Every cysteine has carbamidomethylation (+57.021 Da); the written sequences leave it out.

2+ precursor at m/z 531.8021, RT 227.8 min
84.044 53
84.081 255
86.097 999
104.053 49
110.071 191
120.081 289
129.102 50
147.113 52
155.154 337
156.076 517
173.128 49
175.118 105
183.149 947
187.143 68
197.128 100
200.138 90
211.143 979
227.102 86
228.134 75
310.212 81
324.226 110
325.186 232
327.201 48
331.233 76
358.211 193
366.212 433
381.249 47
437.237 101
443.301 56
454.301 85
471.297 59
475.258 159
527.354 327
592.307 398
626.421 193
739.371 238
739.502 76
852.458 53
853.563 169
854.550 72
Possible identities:
1) LPLFPEPLH | almost certain, 99%
Mods: none
Formula: C53H79N11O12
Precursor mass error: -1.2 ppm
Share of listed intensity explained: 69%
Taxon: Homo sapiens
Residues the ladder does not order: P5-E6, P7-L8
Labelled peaks: 84.044 is imm. E-H2O; 86.097 is imm. L/I; 110.071 is imm. H; 120.081 is imm. F; 156.076 is y1; 183.149 is a2; 211.143 is b2; 227.102 is internal PE; 324.226 is b3; 358.211 is internal PLF; 366.212 is y3; 437.237 is internal PEPL; 443.301 is a4; 471.297 is b4; 475.258 is y8++; 592.307 is y5; 739.371 is y6; 852.458 is y7

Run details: Organism(s): Homo sapiens. Which fragmentation method? HCD.